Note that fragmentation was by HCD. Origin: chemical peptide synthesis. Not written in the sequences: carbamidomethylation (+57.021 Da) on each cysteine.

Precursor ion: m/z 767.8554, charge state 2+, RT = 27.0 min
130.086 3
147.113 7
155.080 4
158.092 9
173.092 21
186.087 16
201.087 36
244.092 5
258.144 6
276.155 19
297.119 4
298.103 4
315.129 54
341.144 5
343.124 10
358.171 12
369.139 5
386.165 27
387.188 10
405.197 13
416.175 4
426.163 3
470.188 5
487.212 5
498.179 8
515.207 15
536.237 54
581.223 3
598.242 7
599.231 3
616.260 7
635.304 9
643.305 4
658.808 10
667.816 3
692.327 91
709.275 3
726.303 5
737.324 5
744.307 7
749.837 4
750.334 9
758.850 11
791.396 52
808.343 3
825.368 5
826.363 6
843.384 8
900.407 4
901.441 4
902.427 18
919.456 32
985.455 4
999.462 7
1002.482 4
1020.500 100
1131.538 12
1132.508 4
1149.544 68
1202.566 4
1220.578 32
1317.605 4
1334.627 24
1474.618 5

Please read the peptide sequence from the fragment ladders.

With m/z 767.8554 and charge 2+, the precursor has a neutral mass of 1533.696 Da.

Stepping through the y ions from the C-terminus, beginning from water plus a proton (19.018):
y1 147.113: +128.095 = K
y2 276.155: +129.042 = E
y3 405.197: +129.042 = E
y4 536.237: +131.040 = M
y5 635.304: +99.067 = V
y6 692.327: +57.023 = G
y7 791.396: +99.069 = V
y8 919.456: +128.060 = Q
y9 1020.500: +101.044 = T
y10 1149.544: +129.044 = E
y11 1220.578: +71.034 = A
y12 1334.627: +114.049 = N
Gap from the last y ion to MH+: 200.08 = maybe A + E; order not shown

b series | from N-terminus | start H+ (1.007):
b2 201.087: +200.080 = maybe A + E; order not shown
b3 315.129: +114.042 = N
b4 386.165: +71.036 = A
b5 515.207: +129.042 = E
b6 616.260: +101.053 = T
b7 744.307: +128.047 = Q
b8 843.384: +99.077 = V
b9 900.407: +57.023 = G

What the steps support is [200.080]NAETQVGVMEEK; they leave the rest open.

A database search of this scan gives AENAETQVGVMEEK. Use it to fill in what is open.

- AE: calculated 200.080, observed 200.080
The peptide's calculated mass is 1533.698 Da.

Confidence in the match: firm, 99%
What each peak is: 130.086 y1-NH3, 147.113 y1, 158.092 internal NA-CO, 173.092 a2, 186.087 internal NA, 201.087 b2, 244.092 internal EN, 258.144 y2-H2O, 276.155 y2, 297.119 b3-H2O, 298.103 b3-NH3, 315.129 b3, 358.171 a4, 369.139 b4-NH3, 386.165 b4, 387.188 y3-H2O, 405.197 y3, 416.175 internal NAET, 487.212 a5, 498.179 b5-NH3, 515.207 b5, 536.237 y4, 598.242 b6-H2O, 599.231 b6-NH3, 616.260 b6, 635.304 y5, 658.808 y12-H2O²⁺, 667.816 y12²⁺, 692.327 y6, 726.303 b7-H2O, 744.307 b7, 758.850 prec-H2O²⁺, 791.396 y7, 825.368 b8-H2O, 826.363 b8-NH3, 843.384 b8, 900.407 b9, 901.441 y8-H2O, 902.427 y8-NH3, 919.456 y8, 1002.482 y9-H2O, 1020.500 y9, 1131.538 y10-H2O, 1132.508 y10-NH3, 1149.544 y10, 1202.566 y11-H2O, 1220.578 y11, 1317.605 y12-NH3, 1334.627 y12